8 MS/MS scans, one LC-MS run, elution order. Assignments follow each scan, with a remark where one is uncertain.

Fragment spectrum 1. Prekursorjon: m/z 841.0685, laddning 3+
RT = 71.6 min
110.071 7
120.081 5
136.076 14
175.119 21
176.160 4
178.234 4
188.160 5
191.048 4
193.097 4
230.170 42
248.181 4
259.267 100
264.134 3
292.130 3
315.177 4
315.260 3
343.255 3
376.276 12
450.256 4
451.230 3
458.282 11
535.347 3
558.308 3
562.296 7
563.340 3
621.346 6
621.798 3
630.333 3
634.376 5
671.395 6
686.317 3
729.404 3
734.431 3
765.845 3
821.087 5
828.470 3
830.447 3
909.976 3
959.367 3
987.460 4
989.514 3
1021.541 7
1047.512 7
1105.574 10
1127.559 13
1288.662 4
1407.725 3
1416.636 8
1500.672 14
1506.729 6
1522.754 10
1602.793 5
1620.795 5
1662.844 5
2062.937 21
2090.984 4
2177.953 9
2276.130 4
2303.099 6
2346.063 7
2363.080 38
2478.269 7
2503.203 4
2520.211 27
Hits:
1. [+229.1629]-IDYLTADEEDNYVVAQANAR and a sodium ion in place of a proton (+21.982 Da), position not fixed by the fragments (prob. 90%)
Protein: DNA-directed RNA polymerase subunit beta (rpoB, P37870)
Labelled peaks:
110.071 7 [n/a]
120.081 5 [n/a]
136.076 14 [immonium Y]
175.119 21 [y1]
176.160 4 [n/a]
178.234 4 [n/a]
188.160 5 [n/a]
191.048 4 [n/a]
193.097 4 [n/a]
230.170 42 [intact tag]
248.181 4 [n/a]
259.267 100 [n/a]
264.134 3 [n/a]
292.130 3 [n/a]
315.177 4 [n/a]
315.260 3 [a1]
343.255 3 [b1]
376.276 12 [n/a]
450.256 4 [n/a]
451.230 3 [n/a]
458.282 11 [b2]
535.347 3 [n/a]
558.308 3 [n/a]
562.296 7 [n/a]
563.340 3 [n/a]
621.346 6 [b3]
621.798 3 [y11^2]
630.333 3 [y6]
634.376 5 [n/a]
671.395 6 [n/a]
686.317 3 [y12^2]
729.404 3 [y7]
734.431 3 [b4]
765.845 3 [n/a]
821.087 5 [n/a]
828.470 3 [y8]
830.447 3 [n/a]
909.976 3 [n/a]
959.367 3 [n/a]
987.460 4 [n/a]
989.514 3 [n/a]
1021.541 7 [b7]
1047.512 7 [n/a]
1105.574 10 [y10]
1127.559 13 [n/a]
1288.662 4 [n/a]
1407.725 3 [n/a]
1416.636 8 [b10]
1500.672 14 [y13]
1506.729 6 [n/a]
1522.754 10 [n/a]
1602.793 5 [n/a]
1620.795 5 [n/a]
1662.844 5 [n/a]
2062.937 21 [n/a]
2090.984 4 [b16]
2177.953 9 [n/a]
2276.130 4 [n/a]
2303.099 6 [n/a]
2346.063 7 [n/a]
2363.080 38 [n/a]
2478.269 7 [n/a]
2503.203 4 [n/a]
2520.211 27 [n/a]

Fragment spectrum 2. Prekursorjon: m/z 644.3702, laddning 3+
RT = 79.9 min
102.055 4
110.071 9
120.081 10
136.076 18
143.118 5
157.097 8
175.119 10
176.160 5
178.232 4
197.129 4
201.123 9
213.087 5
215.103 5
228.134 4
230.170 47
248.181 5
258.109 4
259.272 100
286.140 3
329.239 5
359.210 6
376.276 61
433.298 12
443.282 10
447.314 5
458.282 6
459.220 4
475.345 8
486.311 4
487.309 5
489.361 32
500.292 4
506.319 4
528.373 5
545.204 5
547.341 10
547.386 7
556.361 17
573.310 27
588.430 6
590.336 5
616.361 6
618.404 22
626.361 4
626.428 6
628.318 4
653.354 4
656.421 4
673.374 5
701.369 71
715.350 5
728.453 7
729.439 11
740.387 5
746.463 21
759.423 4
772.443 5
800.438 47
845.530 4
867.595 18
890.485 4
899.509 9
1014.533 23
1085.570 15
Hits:
1. [+229.1629]-EVDQVVDAVQEIK[+229.1629] at M+1 (prob. 99%)
Formula: C79[13C]8H146N18[15N]2O28; Share of listed intensity explained: 54%; Protein: Biotin synthase (bioB, P53557); Residues the ladder does not order: none
Labelled peaks:
102.055 4 [immonium E]
110.071 9 [n/a]
120.081 10 [n/a]
136.076 18 [n/a]
143.118 5 [n/a]
157.097 8 [n/a]
175.119 10 [n/a]
176.160 5 [n/a]
178.232 4 [n/a]
197.129 4 [n/a]
201.123 9 [n/a]
213.087 5 [n/a]
215.103 5 [VD internal]
228.134 4 [QV internal]
230.170 47 [intact tag]
248.181 5 [n/a]
258.109 4 [QE internal]
259.272 100 [n/a]
286.140 3 [VDA internal]
329.239 5 [n/a]
359.210 6 [b1]
376.276 61 [y1]
433.298 12 [n/a]
443.282 10 [n/a]
447.314 5 [n/a]
458.282 6 [b2]
459.220 4 [n/a]
475.345 8 [n/a]
486.311 4 [n/a]
487.309 5 [n/a]
489.361 32 [y2]
500.292 4 [n/a]
506.319 4 [n/a]
528.373 5 [n/a]
545.204 5 [n/a]
547.341 10 [n/a]
547.386 7 [n/a]
556.361 17 [n/a]
573.310 27 [b3]
588.430 6 [n/a]
590.336 5 [n/a]
616.361 6 [n/a]
618.404 22 [y3]
626.361 4 [n/a]
626.428 6 [n/a]
628.318 4 [n/a]
653.354 4 [n/a]
656.421 4 [n/a]
673.374 5 [a4]
701.369 71 [b4]
715.350 5 [n/a]
728.453 7 [y4-H2O]
729.439 11 [y4-NH3]
740.387 5 [n/a]
746.463 21 [y4]
759.423 4 [n/a]
772.443 5 [a5]
800.438 47 [b5]
845.530 4 [y5]
867.595 18 [n/a]
890.485 4 [n/a]
899.509 9 [b6]
1014.533 23 [b7]
1085.570 15 [b8]

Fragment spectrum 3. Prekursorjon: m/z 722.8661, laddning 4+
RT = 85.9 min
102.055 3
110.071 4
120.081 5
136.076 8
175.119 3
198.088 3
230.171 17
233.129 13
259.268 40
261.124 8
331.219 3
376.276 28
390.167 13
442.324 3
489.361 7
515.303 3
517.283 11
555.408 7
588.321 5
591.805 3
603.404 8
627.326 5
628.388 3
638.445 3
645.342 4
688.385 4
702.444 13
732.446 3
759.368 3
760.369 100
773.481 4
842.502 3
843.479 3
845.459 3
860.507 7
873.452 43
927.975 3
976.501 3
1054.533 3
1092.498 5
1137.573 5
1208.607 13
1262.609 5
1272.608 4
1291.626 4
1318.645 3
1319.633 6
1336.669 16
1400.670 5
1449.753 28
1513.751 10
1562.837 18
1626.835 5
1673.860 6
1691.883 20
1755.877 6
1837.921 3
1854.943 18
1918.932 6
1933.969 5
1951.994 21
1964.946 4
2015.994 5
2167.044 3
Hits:
1. [+229.1629]-TGEAGDLPYEILQAM[+15.9949]GDQENIK[+229.1629] with a sodium ion in place of a proton (+21.982 Da); the site is not settled (prob. 90%)
Protein: PTS system glucose-specific EIICBA component (ptsG, P20166)
Labelled peaks:
102.055 3 [immonium E]
110.071 4 [n/a]
120.081 5 [n/a]
136.076 8 [immonium Y]
175.119 3 [n/a]
198.088 3 [n/a]
230.171 17 [intact tag]
233.129 13 [PY-CO internal]
259.268 40 [n/a]
261.124 8 [PY internal]
331.219 3 [b1]
376.276 28 [y1]
390.167 13 [PYE internal]
442.324 3 [n/a]
489.361 7 [y2]
515.303 3 [n/a]
517.283 11 [b3]
555.408 7 [n/a]
588.321 5 [b4]
591.805 3 [n/a]
603.404 8 [y3]
627.326 5 [b5-H2O]
628.388 3 [n/a]
638.445 3 [n/a]
645.342 4 [b5]
688.385 4 [n/a]
702.444 13 [n/a]
732.446 3 [y4]
759.368 3 [n/a]
760.369 100 [b6]
773.481 4 [n/a]
842.502 3 [y5-H2O]
843.479 3 [y5-NH3]
845.459 3 [a7]
860.507 7 [y5]
873.452 43 [b7]
927.975 3 [n/a]
976.501 3 [n/a]
1054.533 3 [y7]
1092.498 5 [n/a]
1137.573 5 [y8-CH4SO]
1208.607 13 [y9-CH4SO]
1262.609 5 [b10]
1272.608 4 [y9]
1291.626 4 [n/a]
1318.645 3 [n/a]
1319.633 6 [n/a]
1336.669 16 [y10-CH4SO]
1400.670 5 [y10]
1449.753 28 [y11-CH4SO]
1513.751 10 [y11]
1562.837 18 [y12-CH4SO]
1626.835 5 [y12]
1673.860 6 [n/a]
1691.883 20 [y13-CH4SO]
1755.877 6 [y13]
1837.921 3 [n/a]
1854.943 18 [y14-CH4SO]
1918.932 6 [y14]
1933.969 5 [n/a]
1951.994 21 [y15-CH4SO]
1964.946 4 [b17-CH4SO]
2015.994 5 [y15]
2167.044 3 [n/a]

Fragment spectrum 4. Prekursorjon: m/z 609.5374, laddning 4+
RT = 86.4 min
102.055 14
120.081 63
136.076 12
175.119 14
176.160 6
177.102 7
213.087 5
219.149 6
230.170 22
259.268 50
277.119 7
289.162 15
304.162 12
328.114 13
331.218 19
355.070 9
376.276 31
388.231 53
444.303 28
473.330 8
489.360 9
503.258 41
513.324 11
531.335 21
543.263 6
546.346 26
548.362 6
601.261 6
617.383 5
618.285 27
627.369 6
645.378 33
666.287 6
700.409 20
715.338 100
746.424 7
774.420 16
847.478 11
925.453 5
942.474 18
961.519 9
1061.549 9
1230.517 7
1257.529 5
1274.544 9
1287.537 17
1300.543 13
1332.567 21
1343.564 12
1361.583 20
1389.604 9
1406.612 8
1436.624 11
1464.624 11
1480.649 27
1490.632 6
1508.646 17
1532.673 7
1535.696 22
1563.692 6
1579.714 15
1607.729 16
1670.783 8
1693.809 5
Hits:
1. [+229.1629]-TLSNEEGFESFVIPDDVGGR with a calcium ion in place of two protons (+37.947 Da) (unlocalised) (prob. 90%)
Protein: Glucose-6-phosphate isomerase (pgi, P80860)
Labelled peaks:
102.055 14 [immonium E]
120.081 63 [immonium F]
136.076 12 [n/a]
175.119 14 [y1]
176.160 6 [n/a]
177.102 7 [n/a]
213.087 5 [PD internal]
219.149 6 [n/a]
230.170 22 [intact tag]
259.268 50 [n/a]
277.119 7 [n/a]
289.162 15 [y3]
304.162 12 [n/a]
328.114 13 [PDD internal]
331.218 19 [b1]
355.070 9 [n/a]
376.276 31 [n/a]
388.231 53 [y4]
444.303 28 [b2]
473.330 8 [n/a]
489.360 9 [n/a]
503.258 41 [y5]
513.324 11 [b3-H2O]
531.335 21 [b3]
543.263 6 [n/a]
546.346 26 [n/a]
548.362 6 [n/a]
601.261 6 [y6-NH3]
617.383 5 [a4]
618.285 27 [y6]
627.369 6 [b4-H2O]
645.378 33 [b4]
666.287 6 [n/a]
700.409 20 [n/a]
715.338 100 [y7]
746.424 7 [a5]
774.420 16 [b5]
847.478 11 [n/a]
925.453 5 [n/a]
942.474 18 [b7-H2O]
961.519 9 [n/a]
1061.549 9 [n/a]
1230.517 7 [n/a]
1257.529 5 [b9-NH3]
1274.544 9 [b9]
1287.537 17 [n/a]
1300.543 13 [n/a]
1332.567 21 [n/a]
1343.564 12 [b10-H2O]
1361.583 20 [b10]
1389.604 9 [n/a]
1406.612 8 [n/a]
1436.624 11 [n/a]
1464.624 11 [n/a]
1480.649 27 [a11]
1490.632 6 [b11-H2O]
1508.646 17 [b11]
1532.673 7 [y14]
1535.696 22 [n/a]
1563.692 6 [n/a]
1579.714 15 [n/a]
1607.729 16 [n/a]
1670.783 8 [n/a]
1693.809 5 [n/a]

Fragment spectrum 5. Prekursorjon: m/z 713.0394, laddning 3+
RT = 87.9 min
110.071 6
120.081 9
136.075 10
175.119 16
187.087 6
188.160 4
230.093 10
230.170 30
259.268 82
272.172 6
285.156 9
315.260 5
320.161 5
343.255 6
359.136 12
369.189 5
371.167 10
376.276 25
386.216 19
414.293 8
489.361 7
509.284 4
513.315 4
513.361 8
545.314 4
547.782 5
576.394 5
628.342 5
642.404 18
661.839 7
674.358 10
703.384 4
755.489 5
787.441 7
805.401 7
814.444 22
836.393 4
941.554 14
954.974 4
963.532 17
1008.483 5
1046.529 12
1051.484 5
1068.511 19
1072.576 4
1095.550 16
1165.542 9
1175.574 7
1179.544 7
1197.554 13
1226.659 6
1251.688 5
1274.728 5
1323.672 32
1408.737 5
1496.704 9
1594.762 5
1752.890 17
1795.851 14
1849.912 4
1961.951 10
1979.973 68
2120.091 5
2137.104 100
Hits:
1. [+229.1629]-SVEELVADLNSVPENIR with an aluminium ion in place of three protons (+23.958 Da); the site is not settled (prob. 40%)
Labelled peaks:
110.071 6 [n/a]
120.081 9 [n/a]
136.075 10 [n/a]
175.119 16 [y1]
187.087 6 [n/a]
188.160 4 [n/a]
230.093 10 [n/a]
230.170 30 [intact tag]
259.268 82 [n/a]
272.172 6 [n/a]
285.156 9 [n/a]
315.260 5 [n/a]
320.161 5 [n/a]
343.255 6 [n/a]
359.136 12 [n/a]
369.189 5 [n/a]
371.167 10 [n/a]
376.276 25 [n/a]
386.216 19 [n/a]
414.293 8 [n/a]
489.361 7 [n/a]
509.284 4 [n/a]
513.315 4 [n/a]
513.361 8 [n/a]
545.314 4 [b3]
547.782 5 [n/a]
576.394 5 [n/a]
628.342 5 [y5]
642.404 18 [n/a]
661.839 7 [n/a]
674.358 10 [b4]
703.384 4 [n/a]
755.489 5 [n/a]
787.441 7 [b5]
805.401 7 [n/a]
814.444 22 [y7]
836.393 4 [n/a]
941.554 14 [n/a]
954.974 4 [n/a]
963.532 17 [n/a]
1008.483 5 [n/a]
1046.529 12 [n/a]
1051.484 5 [n/a]
1068.511 19 [n/a]
1072.576 4 [n/a]
1095.550 16 [n/a]
1165.542 9 [n/a]
1175.574 7 [n/a]
1179.544 7 [n/a]
1197.554 13 [n/a]
1226.659 6 [n/a]
1251.688 5 [n/a]
1274.728 5 [n/a]
1323.672 32 [b10]
1408.737 5 [n/a]
1496.704 9 [n/a]
1594.762 5 [n/a]
1752.890 17 [n/a]
1795.851 14 [n/a]
1849.912 4 [b15]
1961.951 10 [n/a]
1979.973 68 [n/a]
2120.091 5 [n/a]
2137.104 100 [precursor]

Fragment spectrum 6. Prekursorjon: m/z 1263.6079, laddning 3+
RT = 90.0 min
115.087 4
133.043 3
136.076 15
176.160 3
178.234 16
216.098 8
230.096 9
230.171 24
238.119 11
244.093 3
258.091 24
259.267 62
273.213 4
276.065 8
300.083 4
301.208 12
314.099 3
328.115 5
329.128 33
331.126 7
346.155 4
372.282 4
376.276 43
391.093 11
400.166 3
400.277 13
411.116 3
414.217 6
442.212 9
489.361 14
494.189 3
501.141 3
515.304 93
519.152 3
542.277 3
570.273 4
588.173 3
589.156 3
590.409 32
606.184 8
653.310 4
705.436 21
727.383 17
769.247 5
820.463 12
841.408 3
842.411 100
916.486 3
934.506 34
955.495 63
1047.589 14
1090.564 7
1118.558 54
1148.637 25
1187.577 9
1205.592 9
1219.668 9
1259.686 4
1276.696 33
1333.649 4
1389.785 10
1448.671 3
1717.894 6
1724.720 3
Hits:
1. [+229.1629]-AVDPDDIYSQDC[+57.0215]DIYAPC[+57.0215]ALGATINDDTIK[+229.1629] at M+1 (prob. 99%)
Formula: C157[13C]8H257N37[15N]2O58S2; Share of listed intensity explained: 84%; Protein: Leucine dehydrogenase (yqiT, P54531); Residues the ladder does not order: P4-D5, D13-A16, P17-A19
Labelled peaks:
115.087 4 [n/a]
133.043 3 [immonium C(cam)]
136.076 15 [immonium Y]
176.160 3 [n/a]
178.234 16 [n/a]
216.098 8 [SQ internal]
230.096 9 [PC[+57.0215]-CO internal]
230.171 24 [intact tag]
238.119 11 [n/a]
244.093 3 [QD internal]
258.091 24 [PC[+57.0215] internal]
259.267 62 [n/a]
273.213 4 [a1]
276.065 8 [DC[+57.0215] internal]
300.083 4 [n/a]
301.208 12 [b1]
314.099 3 [n/a]
328.115 5 [DPD internal]
329.128 33 [APC[+57.0215] internal]
331.126 7 [SQD internal]
346.155 4 [n/a]
372.282 4 [a2]
376.276 43 [y1]
391.093 11 [DC[+57.0215]D internal]
400.166 3 [APC[+57.0215]A internal]
400.277 13 [b2]
411.116 3 [n/a]
414.217 6 [n/a]
442.212 9 [PC[+57.0215]AL internal]
489.361 14 [y2]
494.189 3 [YSQD internal]
501.141 3 [n/a]
515.304 93 [b3]
519.152 3 [QDC[+57.0215]D internal]
542.277 3 [n/a]
570.273 4 [PC[+57.0215]ALGA internal]
588.173 3 [n/a]
589.156 3 [n/a]
590.409 32 [y3]
606.184 8 [n/a]
653.310 4 [n/a]
705.436 21 [y4]
727.383 17 [b5]
769.247 5 [n/a]
820.463 12 [y5]
841.408 3 [n/a]
842.411 100 [b6]
916.486 3 [n/a]
934.506 34 [y6]
955.495 63 [b7]
1047.589 14 [y7]
1090.564 7 [y18^2]
1118.558 54 [b8]
1148.637 25 [y8]
1187.577 9 [b9-H2O]
1205.592 9 [b9]
1219.668 9 [y9]
1259.686 4 [n/a]
1276.696 33 [y10]
1333.649 4 [b10]
1389.785 10 [y11]
1448.671 3 [b11]
1717.894 6 [y14]
1724.720 3 [n/a]

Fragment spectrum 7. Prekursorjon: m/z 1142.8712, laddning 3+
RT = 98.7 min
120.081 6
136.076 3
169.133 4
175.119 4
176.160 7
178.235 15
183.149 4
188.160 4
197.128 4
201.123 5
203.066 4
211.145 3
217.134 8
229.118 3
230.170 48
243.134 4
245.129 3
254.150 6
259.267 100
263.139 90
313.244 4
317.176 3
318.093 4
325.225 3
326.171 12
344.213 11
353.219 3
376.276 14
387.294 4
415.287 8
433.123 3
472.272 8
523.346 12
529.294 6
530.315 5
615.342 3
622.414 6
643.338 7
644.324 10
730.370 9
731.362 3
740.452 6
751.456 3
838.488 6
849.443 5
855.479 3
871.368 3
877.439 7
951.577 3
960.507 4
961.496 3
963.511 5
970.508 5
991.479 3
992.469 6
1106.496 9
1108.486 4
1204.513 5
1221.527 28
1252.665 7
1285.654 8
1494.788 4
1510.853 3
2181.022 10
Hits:
1. [+229.1629]-NQGNSFNDDPFAN[+0.9840]DGK[+229.1629]PIDISDDDLPF (prob. 85%)
Formula: C144[13C]8H222N34[15N]2O54; Share of listed intensity explained: 47%; Protein: Single-stranded DNA-binding protein A (ssbA, P37455); Residues the ladder does not order: P10-K16, P17-L25, P26-F27
Labelled peaks:
120.081 6 [immonium F]
136.076 3 [n/a]
169.133 4 [n/a]
175.119 4 [n/a]
176.160 7 [n/a]
178.235 15 [n/a]
183.149 4 [n/a]
188.160 4 [n/a]
197.128 4 [n/a]
201.123 5 [n/a]
203.066 4 [n/a]
211.145 3 [n/a]
217.134 8 [n/a]
229.118 3 [n/a]
230.170 48 [intact tag]
243.134 4 [n/a]
245.129 3 [y2-H2O]
254.150 6 [n/a]
259.267 100 [n/a]
263.139 90 [y2]
313.244 4 [n/a]
317.176 3 [n/a]
318.093 4 [SDD internal]
325.225 3 [n/a]
326.171 12 [PID internal]
344.213 11 [b1]
353.219 3 [n/a]
376.276 14 [n/a]
387.294 4 [n/a]
415.287 8 [n/a]
433.123 3 [SDDD internal]
472.272 8 [b2]
523.346 12 [n/a]
529.294 6 [b3]
530.315 5 [DGK[+229.1629] internal]
615.342 3 [a4]
622.414 6 [n/a]
643.338 7 [b4]
644.324 10 [n/a]
730.370 9 [b5]
731.362 3 [n/a]
740.452 6 [n/a]
751.456 3 [n/a]
838.488 6 [n/a]
849.443 5 [a6]
855.479 3 [n/a]
871.368 3 [n/a]
877.439 7 [b6]
951.577 3 [n/a]
960.507 4 [n/a]
961.496 3 [n/a]
963.511 5 [n/a]
970.508 5 [n/a]
991.479 3 [b7]
992.469 6 [n/a]
1106.496 9 [b8]
1108.486 4 [n/a]
1204.513 5 [b9-NH3]
1221.527 28 [b9]
1252.665 7 [n/a]
1285.654 8 [n/a]
1494.788 4 [n/a]
1510.853 3 [n/a]
2181.022 10 [b16]

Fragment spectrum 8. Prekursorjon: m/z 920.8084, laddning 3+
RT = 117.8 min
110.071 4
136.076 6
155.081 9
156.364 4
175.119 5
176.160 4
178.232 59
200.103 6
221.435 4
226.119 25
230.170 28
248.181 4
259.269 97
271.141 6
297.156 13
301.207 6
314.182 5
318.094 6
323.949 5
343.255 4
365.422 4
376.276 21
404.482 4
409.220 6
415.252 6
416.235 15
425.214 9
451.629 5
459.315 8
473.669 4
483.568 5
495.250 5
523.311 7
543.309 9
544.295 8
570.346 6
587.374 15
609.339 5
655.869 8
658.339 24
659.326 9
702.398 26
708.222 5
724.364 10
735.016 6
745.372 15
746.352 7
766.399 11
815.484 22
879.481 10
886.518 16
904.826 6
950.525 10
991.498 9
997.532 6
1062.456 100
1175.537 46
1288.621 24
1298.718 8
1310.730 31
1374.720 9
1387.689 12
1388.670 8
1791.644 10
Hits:
1. [+229.1629]-AN[+0.9840]QNSSNDLLVPGAAQAIDQM[+15.9949]K[+229.1629] (prob. 65%)
2. [+229.1629]-ANQN[+0.9840]SSNDLLVPGAAQAIDQM[+15.9949]K[+229.1629] (prob. 25%)
3. [+229.1629]-ANQ[+0.9840]NSSNDLLVPGAAQAIDQM[+15.9949]K[+229.1629] (prob. 5%)
Localization is not certain.
Protein: Small, acid-soluble spore protein B (sspB, P04832)
Labelled peaks (best match):
110.071 4 [n/a]
136.076 6 [n/a]
155.081 9 [n/a]
156.364 4 [n/a]
175.119 5 [n/a]
176.160 4 [n/a]
178.232 59 [n/a]
200.103 6 [n/a]
221.435 4 [n/a]
226.119 25 [n/a]
230.170 28 [intact tag]
248.181 4 [n/a]
259.269 97 [n/a]
271.141 6 [n/a]
297.156 13 [n/a]
301.207 6 [b1]
314.182 5 [n/a]
318.094 6 [n/a]
323.949 5 [n/a]
343.255 4 [n/a]
365.422 4 [n/a]
376.276 21 [y1]
404.482 4 [n/a]
409.220 6 [n/a]
415.252 6 [n/a]
416.235 15 [b2]
425.214 9 [n/a]
451.629 5 [n/a]
459.315 8 [y2-CH4SO]
473.669 4 [n/a]
483.568 5 [n/a]
495.250 5 [n/a]
523.311 7 [y2]
543.309 9 [n/a]
544.295 8 [b3]
570.346 6 [n/a]
587.374 15 [y3-CH4SO]
609.339 5 [n/a]
655.869 8 [n/a]
658.339 24 [b4]
659.326 9 [n/a]
702.398 26 [y4-CH4SO]
708.222 5 [n/a]
724.364 10 [n/a]
735.016 6 [n/a]
745.372 15 [b5]
746.352 7 [n/a]
766.399 11 [y4]
815.484 22 [y5-CH4SO]
879.481 10 [y5]
886.518 16 [y6-CH4SO]
904.826 6 [n/a]
950.525 10 [y6]
991.498 9 [n/a]
997.532 6 [n/a]
1062.456 100 [n/a]
1175.537 46 [n/a]
1288.621 24 [n/a]
1298.718 8 [n/a]
1310.730 31 [y11-CH4SO]
1374.720 9 [y11]
1387.689 12 [n/a]
1388.670 8 [n/a]
1791.644 10 [n/a]

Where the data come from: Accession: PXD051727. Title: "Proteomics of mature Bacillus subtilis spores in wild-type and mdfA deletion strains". Species: Bacillus subtilis PY79. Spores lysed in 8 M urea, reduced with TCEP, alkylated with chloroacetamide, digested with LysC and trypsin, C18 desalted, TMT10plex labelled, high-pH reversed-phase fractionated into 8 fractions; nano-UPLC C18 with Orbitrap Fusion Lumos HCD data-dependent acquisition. Experimental condition: strain: PY79; material: mature spores; extract: high pH reversed-phase peptide fraction; fraction: 2. The protease used was trypsin.